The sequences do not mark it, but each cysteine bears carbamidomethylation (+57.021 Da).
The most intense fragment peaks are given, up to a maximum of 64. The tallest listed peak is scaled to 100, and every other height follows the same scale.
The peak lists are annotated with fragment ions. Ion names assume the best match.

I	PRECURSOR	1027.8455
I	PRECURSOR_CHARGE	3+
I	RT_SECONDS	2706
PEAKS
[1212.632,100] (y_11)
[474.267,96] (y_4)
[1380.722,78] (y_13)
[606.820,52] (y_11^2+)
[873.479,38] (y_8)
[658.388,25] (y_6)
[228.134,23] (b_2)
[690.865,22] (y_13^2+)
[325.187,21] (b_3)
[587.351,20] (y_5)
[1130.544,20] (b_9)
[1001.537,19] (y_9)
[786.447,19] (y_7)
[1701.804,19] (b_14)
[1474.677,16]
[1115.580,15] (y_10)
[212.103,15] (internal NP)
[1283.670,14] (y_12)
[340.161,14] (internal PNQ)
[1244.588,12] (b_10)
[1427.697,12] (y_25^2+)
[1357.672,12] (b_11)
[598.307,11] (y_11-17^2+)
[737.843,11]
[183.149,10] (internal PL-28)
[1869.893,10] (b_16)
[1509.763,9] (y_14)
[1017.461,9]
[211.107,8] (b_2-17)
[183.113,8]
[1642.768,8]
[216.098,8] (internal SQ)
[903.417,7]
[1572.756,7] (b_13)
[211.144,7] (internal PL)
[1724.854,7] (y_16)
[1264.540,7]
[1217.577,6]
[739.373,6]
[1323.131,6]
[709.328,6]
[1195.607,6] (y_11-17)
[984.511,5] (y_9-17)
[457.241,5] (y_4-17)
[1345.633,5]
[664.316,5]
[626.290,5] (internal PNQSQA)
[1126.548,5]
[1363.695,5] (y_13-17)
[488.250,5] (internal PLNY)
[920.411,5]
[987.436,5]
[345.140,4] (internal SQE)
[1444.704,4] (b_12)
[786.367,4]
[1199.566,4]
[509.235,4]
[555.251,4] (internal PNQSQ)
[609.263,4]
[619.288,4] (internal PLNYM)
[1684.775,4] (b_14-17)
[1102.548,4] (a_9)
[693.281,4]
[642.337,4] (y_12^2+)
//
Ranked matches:
- LNPLNYMFHNISQEPAPNQSQALPTTR (prob. 99%)
Mods: none; Molecular formula: C135H209N39O42S; Mass error: +0.3 ppm; Share of listed intensity explained: 85%; Backbone bonds with an ion: 17 of 26; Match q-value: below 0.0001; Protein match: Holocytochrome c-type synthase (CTHT_0046440, G0S9M6); Species: Chaetomium thermophilum

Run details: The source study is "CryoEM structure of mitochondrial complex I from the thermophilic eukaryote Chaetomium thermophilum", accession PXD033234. The biological material was derived from Thermochaetoides thermophila. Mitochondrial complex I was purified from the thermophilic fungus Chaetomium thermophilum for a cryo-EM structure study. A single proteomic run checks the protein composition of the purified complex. Recorded for this sample: material: purified mitochondrial complex I. The protein sample was treated with trypsin for digestion. The spectra come from Orbitrap Fusion Lumos, and fragmentation was by HCD.